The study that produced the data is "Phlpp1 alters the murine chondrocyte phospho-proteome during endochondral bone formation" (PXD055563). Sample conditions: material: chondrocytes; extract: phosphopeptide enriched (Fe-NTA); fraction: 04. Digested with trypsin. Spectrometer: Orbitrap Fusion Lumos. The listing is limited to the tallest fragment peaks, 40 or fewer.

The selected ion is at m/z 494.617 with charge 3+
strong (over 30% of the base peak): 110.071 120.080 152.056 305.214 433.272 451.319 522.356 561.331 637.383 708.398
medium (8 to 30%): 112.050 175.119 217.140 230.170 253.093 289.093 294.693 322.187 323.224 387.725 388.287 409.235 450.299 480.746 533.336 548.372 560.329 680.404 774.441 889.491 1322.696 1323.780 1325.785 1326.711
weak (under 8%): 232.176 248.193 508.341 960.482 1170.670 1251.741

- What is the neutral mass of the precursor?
  It is 1480.829 Da, since (m/z − 1.00728) × 3 gives that value.

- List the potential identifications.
  [TMTpro]-QQFHDAK[TMTpro] (confident)

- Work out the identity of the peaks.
  110.07 imm. H | 120.08 imm. F | 253.09 int(HD) | 305.21 cleaved tag | 387.73 y4++ | 433.27 b1+ | 451.32 y1+ | 480.75 b5++ | 522.36 y2+ | 533.34 a2+ | 561.33 b2+ | 637.38 y3+ | 680.40 a3+ | 708.40 b3+ | 774.44 y4+ | 960.48 b5+

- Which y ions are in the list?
  y1, y2, y3 and y4.